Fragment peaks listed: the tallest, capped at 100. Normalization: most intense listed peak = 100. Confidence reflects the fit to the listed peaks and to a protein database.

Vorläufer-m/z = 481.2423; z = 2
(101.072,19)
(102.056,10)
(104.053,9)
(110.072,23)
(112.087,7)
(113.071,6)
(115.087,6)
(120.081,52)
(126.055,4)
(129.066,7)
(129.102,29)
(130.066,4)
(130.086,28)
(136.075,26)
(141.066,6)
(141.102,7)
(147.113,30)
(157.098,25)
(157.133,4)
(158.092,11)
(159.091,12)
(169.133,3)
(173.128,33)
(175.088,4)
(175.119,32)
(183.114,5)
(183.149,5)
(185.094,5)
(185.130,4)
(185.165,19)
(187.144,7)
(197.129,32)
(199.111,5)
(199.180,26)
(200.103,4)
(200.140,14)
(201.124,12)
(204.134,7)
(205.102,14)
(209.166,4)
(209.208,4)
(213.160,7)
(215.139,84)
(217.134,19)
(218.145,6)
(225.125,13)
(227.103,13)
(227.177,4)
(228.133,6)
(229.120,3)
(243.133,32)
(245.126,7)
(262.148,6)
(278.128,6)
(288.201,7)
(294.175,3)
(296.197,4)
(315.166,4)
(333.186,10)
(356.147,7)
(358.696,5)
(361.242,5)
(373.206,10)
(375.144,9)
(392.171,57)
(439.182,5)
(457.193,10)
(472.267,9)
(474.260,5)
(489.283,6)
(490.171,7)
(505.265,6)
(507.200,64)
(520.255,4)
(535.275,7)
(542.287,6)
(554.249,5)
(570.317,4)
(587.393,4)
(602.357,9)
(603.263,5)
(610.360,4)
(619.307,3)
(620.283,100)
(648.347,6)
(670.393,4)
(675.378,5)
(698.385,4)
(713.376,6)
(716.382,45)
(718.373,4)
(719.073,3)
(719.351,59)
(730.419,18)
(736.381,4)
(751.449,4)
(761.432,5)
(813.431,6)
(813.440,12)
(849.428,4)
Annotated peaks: 175.119 is y1+ +R, 278.128 is y2+ +C, 392.171 is y3+ +N, 507.200 is y4+ +D, 620.283 is y5+ +L, 719.351 is y6+ +V, 243.133 is b2+ +EL, 570.317 is b5+ +VLD, 158.092 is y1-NH3+, 375.144 is y3-NH3+, 490.171 is y4-NH3+, 603.263 is y5-NH3+, 225.125 is b2-H2O+, 102.056 is a1+, 215.139 is a2+, 112.087 is Imm-R-NH3
ID: ELVLDNCR
Reliability: confident
Runners-up: nothing close
Calculated mass: 960.4699 Da | Share of listed intensity explained: 37% | Residues whose order the peaks leave open: E1-L2

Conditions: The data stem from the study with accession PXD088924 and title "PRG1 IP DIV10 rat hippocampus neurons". Sample: Rattus norvegicus. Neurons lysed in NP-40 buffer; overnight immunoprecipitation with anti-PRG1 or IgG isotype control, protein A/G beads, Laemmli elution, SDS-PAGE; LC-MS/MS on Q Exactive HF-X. Experimental condition: material: primary hippocampal neurons, immunoprecipitate; time: 10 days in vitro. Enzyme used for proteolysis: trypsin. The data come from Q Exactive HF-X. Where isotope peaks gave a fragment's charge, it was converted to its singly charged m/z.